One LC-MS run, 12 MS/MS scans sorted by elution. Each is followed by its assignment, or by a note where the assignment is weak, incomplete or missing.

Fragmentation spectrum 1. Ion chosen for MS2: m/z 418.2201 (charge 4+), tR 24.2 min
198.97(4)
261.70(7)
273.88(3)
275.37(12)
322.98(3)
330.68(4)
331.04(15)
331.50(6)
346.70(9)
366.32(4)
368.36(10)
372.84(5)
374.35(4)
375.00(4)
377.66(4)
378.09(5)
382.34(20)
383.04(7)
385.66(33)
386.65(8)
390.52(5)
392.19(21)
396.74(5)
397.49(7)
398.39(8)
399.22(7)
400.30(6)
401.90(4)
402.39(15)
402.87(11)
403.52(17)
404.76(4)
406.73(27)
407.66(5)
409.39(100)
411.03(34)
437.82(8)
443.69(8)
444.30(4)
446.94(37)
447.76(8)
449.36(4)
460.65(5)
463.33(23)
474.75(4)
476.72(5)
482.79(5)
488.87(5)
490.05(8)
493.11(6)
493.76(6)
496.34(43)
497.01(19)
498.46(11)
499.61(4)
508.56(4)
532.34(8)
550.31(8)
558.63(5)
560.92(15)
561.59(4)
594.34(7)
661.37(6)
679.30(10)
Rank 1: [TMTpro]-TGSEVEAHGVSHR
ID confidence: near certain
Calculated mass: 1668.8504 Da
Error: +0.5 ppm
Intensity explained: 28%
Protein: Synemin (Synm, Q70IV5)
Location: 1469-1481
Species: Mus musculus
Measured neutral mass: 1668.851 Da
Peaks accounted for: y4 at 498.46, y6 2+ at 346.70, y7 2+ at 382.34, y8 2+ at 446.94, y9 2+ at 496.34, y10 2+ at 560.92, y11 3+ at 403.52, b2 at 463.33, b3 at 550.31, b4 at 679.30, b3-H2O at 532.34, y4 iso1 at 499.61

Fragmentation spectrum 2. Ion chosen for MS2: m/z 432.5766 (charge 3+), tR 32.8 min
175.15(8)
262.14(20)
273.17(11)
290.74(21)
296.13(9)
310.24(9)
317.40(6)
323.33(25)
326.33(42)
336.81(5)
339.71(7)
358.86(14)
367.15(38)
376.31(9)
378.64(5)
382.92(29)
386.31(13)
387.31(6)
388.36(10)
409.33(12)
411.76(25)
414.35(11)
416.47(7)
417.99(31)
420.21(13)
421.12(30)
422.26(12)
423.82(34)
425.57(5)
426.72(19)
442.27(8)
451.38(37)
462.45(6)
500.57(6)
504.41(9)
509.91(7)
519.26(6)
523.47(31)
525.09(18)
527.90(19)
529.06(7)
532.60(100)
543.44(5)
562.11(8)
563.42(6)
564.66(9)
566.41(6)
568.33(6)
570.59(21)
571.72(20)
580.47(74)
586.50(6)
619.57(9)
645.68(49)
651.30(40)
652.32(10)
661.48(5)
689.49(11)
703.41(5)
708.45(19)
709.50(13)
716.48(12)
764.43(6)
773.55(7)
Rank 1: [TMTpro]-AGVLAGHD[Dehydrated]NR
ID confidence: very likely
Calculated mass: 1294.7067 Da
Error: +1.0 ppm
Intensity explained: 43%
Measured neutral mass: 1294.708 Da
Peaks accounted for: y3 at 386.31, y4 at 523.47, y5 at 580.47, y5 2+ at 290.74, y6 at 651.30, y6 2+ at 326.33, y7 at 764.43, y7 2+ at 382.92, b1 at 376.31, b3 at 532.60, b4 at 645.68, b5 at 716.48, b5 2+ at 358.86, b6 at 773.55, b8 2+ or a3 at 504.41, y6 iso1 at 652.32

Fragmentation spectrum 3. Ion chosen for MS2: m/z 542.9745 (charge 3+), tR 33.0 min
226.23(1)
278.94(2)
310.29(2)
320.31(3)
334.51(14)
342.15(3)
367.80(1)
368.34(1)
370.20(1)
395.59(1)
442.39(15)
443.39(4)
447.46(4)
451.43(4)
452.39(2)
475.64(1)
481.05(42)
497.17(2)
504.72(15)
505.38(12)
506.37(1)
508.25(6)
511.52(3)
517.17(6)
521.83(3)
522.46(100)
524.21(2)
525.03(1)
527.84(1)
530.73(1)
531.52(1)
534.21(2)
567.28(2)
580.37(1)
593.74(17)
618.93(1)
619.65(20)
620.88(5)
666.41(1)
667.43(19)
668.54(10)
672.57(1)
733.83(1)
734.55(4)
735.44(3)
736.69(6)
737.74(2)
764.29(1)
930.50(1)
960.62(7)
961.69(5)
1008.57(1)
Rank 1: [TMTpro]-HPQPEDPAK[TMTpro]
ID confidence: near certain
Calculated mass: 1625.9023 Da
Error: -0.4 ppm
Intensity explained: 79%
Protein: S-arrestin (Sag, P20443)
Location: 358-366
Species: Mus musculus
Measured neutral mass: 1625.902 Da
Peaks accounted for: y1 at 451.43, y2 at 522.46, y3 at 619.65, y3 2+ at 310.29, y4 at 734.55, y6 at 960.62, y6 2+ at 481.05, y8 2+ at 593.74, b1 at 442.39, b3 at 667.43, b3 2+ at 334.51, b5 2+ at 447.46, b6 at 1008.57, b6 2+ at 504.72, a2 at 511.52, b1 iso1 at 443.39, b3 iso1 at 668.54, y4 iso1 at 735.44, y6 iso1 at 961.69

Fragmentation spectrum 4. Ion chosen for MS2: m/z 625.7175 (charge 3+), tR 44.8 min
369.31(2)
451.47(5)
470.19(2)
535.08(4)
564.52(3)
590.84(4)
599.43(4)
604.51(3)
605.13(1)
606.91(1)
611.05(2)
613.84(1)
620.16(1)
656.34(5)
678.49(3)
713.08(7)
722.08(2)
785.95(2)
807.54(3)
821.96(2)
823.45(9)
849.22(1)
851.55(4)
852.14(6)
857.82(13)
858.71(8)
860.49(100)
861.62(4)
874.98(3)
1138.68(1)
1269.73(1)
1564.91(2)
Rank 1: [TMTpro]-K[TMTpro]TTEENIK[TMTpro]
ID confidence: near certain
Calculated mass: 1874.1295 Da
Error: +0.6 ppm
Intensity explained: 18%
Protein: Hsc70-interacting protein (St13, Q99L47)
Location: 62-69
Species: Mus musculus
Measured neutral mass: 1874.131 Da
Peaks accounted for: y1 at 451.47, y2 at 564.52, y3 at 678.49, y4 at 807.54, y7 at 1138.68, b1 2+ at 369.31, b4 2+ at 535.08, b5 2+ at 599.43, b6 2+ at 656.34, b7 2+ at 713.08

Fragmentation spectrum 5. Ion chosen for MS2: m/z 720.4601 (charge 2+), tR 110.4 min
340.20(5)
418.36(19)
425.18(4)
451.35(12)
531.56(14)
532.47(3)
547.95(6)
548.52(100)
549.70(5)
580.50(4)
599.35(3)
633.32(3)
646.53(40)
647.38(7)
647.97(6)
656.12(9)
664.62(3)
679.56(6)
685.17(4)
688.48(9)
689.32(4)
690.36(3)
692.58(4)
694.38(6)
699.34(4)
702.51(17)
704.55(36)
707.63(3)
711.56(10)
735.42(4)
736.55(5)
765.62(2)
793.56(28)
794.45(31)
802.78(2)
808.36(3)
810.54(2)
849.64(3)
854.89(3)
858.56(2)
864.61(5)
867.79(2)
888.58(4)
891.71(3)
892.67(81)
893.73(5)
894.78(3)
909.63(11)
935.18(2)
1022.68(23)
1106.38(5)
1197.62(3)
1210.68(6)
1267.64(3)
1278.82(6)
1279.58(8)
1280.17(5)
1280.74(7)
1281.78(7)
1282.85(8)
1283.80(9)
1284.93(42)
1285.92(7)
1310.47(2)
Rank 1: [TMTpro]-LLDFVPK[TMTpro]
ID confidence: near certain
Calculated mass: 1438.9045 Da
Error: +0.8 ppm
Intensity explained: 57%
Protein: Ankyrin-1 (Ank1, Q02357)
Location: 839-845
Species: Mus musculus
Measured neutral mass: 1438.906 Da
Peaks accounted for: y1 at 451.35, y2 at 548.52, y4 at 794.45, y5 at 909.63, y6 at 1022.68, b1 at 418.36, b2 at 531.56, b3 at 646.53, b4 at 793.56, b5 at 892.67, y5-H2O at 891.71, a5 at 864.61, prec-H2O 2+ at 711.56, b2 iso1 at 532.47, y2 iso1 at 549.70, b5 iso1 at 893.73

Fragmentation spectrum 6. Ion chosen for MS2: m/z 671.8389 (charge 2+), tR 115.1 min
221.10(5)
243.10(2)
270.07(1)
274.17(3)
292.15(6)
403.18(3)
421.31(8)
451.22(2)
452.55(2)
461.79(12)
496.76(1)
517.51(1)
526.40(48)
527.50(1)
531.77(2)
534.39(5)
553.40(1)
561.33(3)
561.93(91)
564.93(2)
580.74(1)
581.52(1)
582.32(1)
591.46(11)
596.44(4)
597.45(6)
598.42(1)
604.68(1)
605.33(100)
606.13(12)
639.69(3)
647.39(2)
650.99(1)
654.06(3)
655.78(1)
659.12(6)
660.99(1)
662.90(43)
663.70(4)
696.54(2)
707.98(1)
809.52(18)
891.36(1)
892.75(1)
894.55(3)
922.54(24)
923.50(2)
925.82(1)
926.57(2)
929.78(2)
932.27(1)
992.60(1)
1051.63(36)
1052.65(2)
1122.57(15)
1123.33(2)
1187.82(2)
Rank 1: [TMTpro]-FDEILEASD
ID confidence: near certain
Calculated mass: 1341.6625 Da
Error: +0.6 ppm
Intensity explained: 33%
Protein: Pyruvate kinase PKM (Pkm, P52480)
Location: 280-288
Species: Mus musculus
Measured neutral mass: 1341.663 Da
Peaks accounted for: y2 at 221.10, y3 at 292.15, y4 at 421.31, y5 at 534.39, b4 at 809.52, b5 at 922.54, b6 at 1051.63, b7 at 1122.57, y3-H2O at 274.17, y4-H2O at 403.18, a5 at 894.55, prec-H2O 2+ at 662.90, b5 iso1 at 923.50, b6 iso1 at 1052.65

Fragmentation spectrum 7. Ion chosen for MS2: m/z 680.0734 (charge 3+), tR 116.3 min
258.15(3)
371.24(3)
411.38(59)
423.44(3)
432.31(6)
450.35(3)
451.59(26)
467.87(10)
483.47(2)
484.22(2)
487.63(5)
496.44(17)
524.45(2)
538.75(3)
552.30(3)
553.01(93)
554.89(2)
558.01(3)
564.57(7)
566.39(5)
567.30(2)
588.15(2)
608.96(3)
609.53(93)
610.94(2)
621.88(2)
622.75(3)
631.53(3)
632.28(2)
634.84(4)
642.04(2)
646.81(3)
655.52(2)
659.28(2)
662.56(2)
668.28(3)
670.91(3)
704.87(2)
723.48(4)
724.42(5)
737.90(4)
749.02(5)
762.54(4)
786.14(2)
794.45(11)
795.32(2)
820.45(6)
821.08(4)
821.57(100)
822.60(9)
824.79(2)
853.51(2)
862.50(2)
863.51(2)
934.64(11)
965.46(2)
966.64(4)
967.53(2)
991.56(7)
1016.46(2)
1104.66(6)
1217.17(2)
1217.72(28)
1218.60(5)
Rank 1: [TMTpro]-NVIMTQILPC[Carbamidomethyl]IK[TMTpro]
ID confidence: near certain
Calculated mass: 2037.1976 Da
Error: +0.4 ppm
Intensity explained: 76%
Protein: Serine/threonine-protein phosphatase 2A 65 kDa regulatory subunit A alpha isoform (Ppp2r1a, Q76MZ3)
Location: 320-331
Species: Mus musculus
Measured neutral mass: 2037.198 Da
Peaks accounted for: y2 at 564.57, y3 at 724.42, y4 at 821.57, y4 2+ at 411.38, y5 at 934.64, y5 2+ at 467.87, y6 2+ at 524.45, b3 at 631.53, b4 at 762.54, b5 at 863.51, b6 at 991.56, b6 2+ at 496.44, b7 at 1104.66, b7 2+ at 553.01, b8 at 1217.72, b8 2+ at 609.53, b10 2+ at 737.90, b11 2+ at 794.45, y4 iso1 at 822.60, b8 iso1 at 1218.60

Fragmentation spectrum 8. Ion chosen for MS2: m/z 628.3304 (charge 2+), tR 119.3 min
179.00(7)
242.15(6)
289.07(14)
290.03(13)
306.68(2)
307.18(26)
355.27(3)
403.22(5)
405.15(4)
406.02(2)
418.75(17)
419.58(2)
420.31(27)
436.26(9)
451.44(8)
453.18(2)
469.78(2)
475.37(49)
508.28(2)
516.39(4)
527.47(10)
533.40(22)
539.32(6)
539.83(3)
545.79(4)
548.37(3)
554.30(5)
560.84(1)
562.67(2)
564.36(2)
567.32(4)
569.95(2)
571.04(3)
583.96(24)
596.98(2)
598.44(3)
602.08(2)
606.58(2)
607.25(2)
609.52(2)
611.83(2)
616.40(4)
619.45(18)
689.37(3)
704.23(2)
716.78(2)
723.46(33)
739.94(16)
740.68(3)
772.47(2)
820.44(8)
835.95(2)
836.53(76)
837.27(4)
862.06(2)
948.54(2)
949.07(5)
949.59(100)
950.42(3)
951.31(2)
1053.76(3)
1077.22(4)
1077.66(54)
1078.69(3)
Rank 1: [TMTpro]-MMGVLLQC[Carbamidomethyl]
ID confidence: near certain
Calculated mass: 1254.6459 Da
Error: +0.3 ppm
Intensity explained: 64%
Protein: Glutamate decarboxylase 1 (Gad1, P48318)
Location: 405-412
Species: Mus musculus
Measured neutral mass: 1254.646 Da
Peaks accounted for: y1 at 179.00, y2 at 307.18, y3 at 420.31, y4 at 533.40, y6 at 689.37, y7 at 820.44, b1 at 436.26, b2 at 567.32, b4 at 723.46, b5 at 836.53, b6 at 949.59, b7 at 1077.66, y2-H2O at 289.07, y3-NH3 at 403.22, y4-NH3 at 516.39, a2 at 539.32, prec-H2O 2+ at 619.45, b6 iso1 at 950.42, b7 iso1 at 1078.69

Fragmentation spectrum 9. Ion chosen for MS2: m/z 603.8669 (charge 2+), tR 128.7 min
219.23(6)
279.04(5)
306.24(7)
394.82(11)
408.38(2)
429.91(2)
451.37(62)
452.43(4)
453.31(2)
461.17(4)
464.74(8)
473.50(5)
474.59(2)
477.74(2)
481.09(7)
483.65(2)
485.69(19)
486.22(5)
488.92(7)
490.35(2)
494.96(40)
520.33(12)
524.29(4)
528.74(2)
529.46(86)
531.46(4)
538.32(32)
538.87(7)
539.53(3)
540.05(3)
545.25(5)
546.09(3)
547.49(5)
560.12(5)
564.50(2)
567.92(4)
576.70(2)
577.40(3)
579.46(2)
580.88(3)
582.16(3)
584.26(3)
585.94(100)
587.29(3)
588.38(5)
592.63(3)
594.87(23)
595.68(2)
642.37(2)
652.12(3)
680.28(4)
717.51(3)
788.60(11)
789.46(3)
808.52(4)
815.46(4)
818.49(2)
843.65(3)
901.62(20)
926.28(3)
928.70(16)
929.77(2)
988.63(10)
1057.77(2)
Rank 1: [TMTpro]-LAVEALSSL
ID confidence: very likely
Calculated mass: 1205.7192 Da
Error: +0.0 ppm
Intensity explained: 14%
Protein: Creatine kinase B-type (Ckb, Q04447)
Location: 157-165
Species: Mus musculus
Measured neutral mass: 1205.719 Da
Peaks accounted for: y2 at 219.23, y3 at 306.24, y5 at 490.35, b3 at 588.38, b4 at 717.51, b5 at 788.60, b6 at 901.62, b7 at 988.63, b8-H2O at 1057.77, prec-H2O 2+ at 594.87

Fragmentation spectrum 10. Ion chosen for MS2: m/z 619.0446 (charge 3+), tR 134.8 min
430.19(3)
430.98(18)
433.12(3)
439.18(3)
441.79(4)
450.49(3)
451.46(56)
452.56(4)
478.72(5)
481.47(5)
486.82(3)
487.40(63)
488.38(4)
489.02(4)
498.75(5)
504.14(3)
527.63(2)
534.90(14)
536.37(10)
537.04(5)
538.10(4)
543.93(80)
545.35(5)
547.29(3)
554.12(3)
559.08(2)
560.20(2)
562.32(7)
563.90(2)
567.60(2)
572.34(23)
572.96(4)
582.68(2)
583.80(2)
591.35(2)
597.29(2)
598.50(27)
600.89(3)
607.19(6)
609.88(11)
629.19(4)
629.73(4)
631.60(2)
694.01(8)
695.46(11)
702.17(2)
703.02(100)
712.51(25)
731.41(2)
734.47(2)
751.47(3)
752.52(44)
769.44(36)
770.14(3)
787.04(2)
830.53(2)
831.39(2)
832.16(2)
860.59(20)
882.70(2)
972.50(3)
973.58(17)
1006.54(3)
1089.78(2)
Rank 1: [TMTpro]-LEALELLGNFK[TMTpro]
ID confidence: near certain
Calculated mass: 1854.1112 Da
Error: +0.4 ppm
Intensity explained: 78%
Protein: Vesicle-fusing ATPase (Nsf, P46460)
Location: 677-687
Species: Mus musculus
Measured neutral mass: 1854.112 Da
Peaks accounted for: y1 at 451.46, y2 at 598.50, y3 at 712.51, y4 at 769.44, y5 at 882.70, b2 at 547.29, b4 at 731.41, b5 at 860.59, b5 2+ at 430.98, b6 at 973.58, b6 2+ at 487.40, b7 2+ at 543.93, b8 2+ at 572.34, b10 2+ at 703.02, y3-NH3 at 695.46, y4-NH3 at 752.52, b7-H2O 2+ at 534.90, b10-H2O 2+ at 694.01, y1 iso1 at 452.56

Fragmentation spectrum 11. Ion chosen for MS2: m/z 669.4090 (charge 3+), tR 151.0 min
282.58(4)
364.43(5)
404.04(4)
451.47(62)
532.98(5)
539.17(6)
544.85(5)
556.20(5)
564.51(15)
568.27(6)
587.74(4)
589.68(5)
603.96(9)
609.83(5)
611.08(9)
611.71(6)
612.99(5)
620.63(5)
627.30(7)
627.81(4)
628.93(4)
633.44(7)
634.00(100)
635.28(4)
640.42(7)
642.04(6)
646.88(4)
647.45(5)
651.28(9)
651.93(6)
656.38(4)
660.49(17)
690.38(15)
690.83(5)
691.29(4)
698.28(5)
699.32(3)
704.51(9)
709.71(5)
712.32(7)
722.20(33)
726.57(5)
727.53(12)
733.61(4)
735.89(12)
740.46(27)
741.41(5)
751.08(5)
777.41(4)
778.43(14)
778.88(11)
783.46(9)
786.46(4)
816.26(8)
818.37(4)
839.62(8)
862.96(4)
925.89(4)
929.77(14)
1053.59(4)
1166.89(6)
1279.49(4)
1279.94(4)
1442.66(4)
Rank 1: LDVLSVIPTDLLYIK[TMTpro]
ID confidence: near certain
Calculated mass: 2005.2036 Da
Error: +0.8 ppm
Intensity explained: 53%
Protein: Cyclic nucleotide-gated channel alpha-1 (Cnga1, P29974)
Location: 240-254
Species: Mus musculus
Measured neutral mass: 2005.205 Da
Peaks accounted for: y1 at 451.47, y2 at 564.51, y3 at 727.53, y3 2+ at 364.43, y8 2+ at 634.00, y9 2+ at 690.38, y11 2+ at 783.46, b6 at 627.30, b7 at 740.46, b10 at 1053.59, b11 at 1166.89, b12 at 1279.94, b12 2+ at 640.42, b13 2+ at 722.20, b14 2+ at 778.43, b7 iso1 at 741.41

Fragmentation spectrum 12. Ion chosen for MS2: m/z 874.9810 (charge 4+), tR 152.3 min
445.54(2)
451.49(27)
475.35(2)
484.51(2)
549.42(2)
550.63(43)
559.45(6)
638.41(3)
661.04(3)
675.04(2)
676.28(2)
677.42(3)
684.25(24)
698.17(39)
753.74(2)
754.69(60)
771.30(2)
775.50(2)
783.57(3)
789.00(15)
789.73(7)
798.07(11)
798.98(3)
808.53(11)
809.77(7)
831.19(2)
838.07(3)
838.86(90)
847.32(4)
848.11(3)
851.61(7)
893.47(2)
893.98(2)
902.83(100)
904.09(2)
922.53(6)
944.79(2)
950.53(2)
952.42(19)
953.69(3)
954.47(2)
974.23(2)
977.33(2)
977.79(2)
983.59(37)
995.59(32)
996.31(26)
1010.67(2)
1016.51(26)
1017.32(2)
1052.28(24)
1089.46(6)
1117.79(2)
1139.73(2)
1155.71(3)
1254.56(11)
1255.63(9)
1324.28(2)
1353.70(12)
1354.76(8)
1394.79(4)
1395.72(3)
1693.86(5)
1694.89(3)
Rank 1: [TMTpro]-GLYGINED[Dehydrated]VFLSVPC[Carbamidomethyl]ILGQNGISDVVK[TMTpro]
ID confidence: long shot
Next best: [TMTpro]-GLYGINE[Dehydrated]DVFLSVPC[Carbamidomethyl]ILGQNGISDVVK[TMTpro] (long shot)
Measured neutral mass: 3495.895 Da
Peaks accounted for, assuming the first: y1 at 451.49, y2 at 550.63, y5 at 851.61, y10 2+ at 661.04, y14 2+ at 902.83, y15 2+ at 952.42, y16 2+ at 995.59, y17 2+ at 1052.28, b2 at 475.35, b3 at 638.41, b5 at 808.53, b6 at 922.53, b10 at 1394.79, b10 2+ at 698.17, b11 2+ at 754.69, b12 2+ at 798.07, b13 at 1693.86, b17 2+ at 1089.46, b4-H2O at 677.42, b13-H2O 2+ at 838.86, b10 iso1 at 1395.72, b13 iso1 at 1694.89

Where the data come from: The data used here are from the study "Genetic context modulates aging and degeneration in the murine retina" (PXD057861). Species of origin: Mus musculus. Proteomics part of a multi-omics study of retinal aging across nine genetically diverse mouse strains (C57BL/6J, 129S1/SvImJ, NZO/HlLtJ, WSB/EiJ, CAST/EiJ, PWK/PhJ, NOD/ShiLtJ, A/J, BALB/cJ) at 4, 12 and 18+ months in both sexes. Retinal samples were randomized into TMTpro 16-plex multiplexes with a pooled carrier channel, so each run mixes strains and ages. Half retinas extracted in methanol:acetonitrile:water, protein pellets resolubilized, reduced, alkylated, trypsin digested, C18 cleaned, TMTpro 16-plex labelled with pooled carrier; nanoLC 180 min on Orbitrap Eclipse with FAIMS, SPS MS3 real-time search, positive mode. The protease here was trypsin. Fragment spectra were generated by CID and measured on Orbitrap Eclipse. Fragment tolerance: 0.5 m/z.